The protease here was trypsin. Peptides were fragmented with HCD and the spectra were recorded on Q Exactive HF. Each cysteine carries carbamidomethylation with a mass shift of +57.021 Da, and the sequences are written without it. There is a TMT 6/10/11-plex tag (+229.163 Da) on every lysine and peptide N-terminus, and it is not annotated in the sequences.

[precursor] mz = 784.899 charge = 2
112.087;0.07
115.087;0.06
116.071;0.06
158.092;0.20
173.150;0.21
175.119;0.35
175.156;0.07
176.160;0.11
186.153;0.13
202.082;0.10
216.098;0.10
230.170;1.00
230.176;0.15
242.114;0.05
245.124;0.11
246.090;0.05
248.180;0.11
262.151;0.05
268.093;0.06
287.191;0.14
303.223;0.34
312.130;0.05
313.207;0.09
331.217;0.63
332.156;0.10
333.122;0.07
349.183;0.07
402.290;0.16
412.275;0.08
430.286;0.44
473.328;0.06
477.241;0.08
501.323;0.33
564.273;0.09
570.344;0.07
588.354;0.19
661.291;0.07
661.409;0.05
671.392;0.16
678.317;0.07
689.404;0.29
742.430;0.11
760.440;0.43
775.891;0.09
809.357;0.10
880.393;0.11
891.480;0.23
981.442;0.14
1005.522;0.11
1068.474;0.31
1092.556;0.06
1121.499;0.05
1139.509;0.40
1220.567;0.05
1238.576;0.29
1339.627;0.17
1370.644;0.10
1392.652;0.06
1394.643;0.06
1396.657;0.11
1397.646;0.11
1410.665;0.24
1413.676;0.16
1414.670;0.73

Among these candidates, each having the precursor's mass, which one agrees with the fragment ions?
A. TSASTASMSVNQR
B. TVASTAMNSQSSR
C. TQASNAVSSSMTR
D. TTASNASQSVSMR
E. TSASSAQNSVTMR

TVASTAMNSQSSR, listed as B. b and y ions with a match: 3 for A, 21 for B, 3 for C, 3 for D and 3 for E.

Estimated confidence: 99%
Marked peaks: 175.119 [y1], 262.151 [y2], 349.183 [y3], 477.241 [y4], 564.273 [y5], 678.317 [y6], 809.357 [y7], 880.393 [y8], 981.442 [y9], 1068.474 [y10], 1139.509 [y11], 1238.576 [y12], 331.217 [b1], 430.286 [b2], 501.323 [b3], 588.354 [b4], 689.404 [b5], 760.440 [b6], 891.480 [b7], 1005.522 [b8], 1092.556 [b9], 158.092 [y1-NH3], 245.124 [y2-NH3], 332.156 [y3-NH3], 661.291 [y6-NH3], 1121.499 [y11-H2O], 1220.567 [y12-H2O], 412.275 [b2-H2O], 570.344 [b4-H2O], 671.392 [b5-H2O], 742.430 [b6-H2O], 303.223 [a1], 402.290 [a2], 473.328 [a3], 661.409 [a5], 775.891 [p-H2O++], 202.082 [int(NS)], 216.098 [int(SQ)], 246.090 [int(MN)], 333.122 [int(MNS)], 112.087 [imm(R-NH3)], 230.170 [whole tag]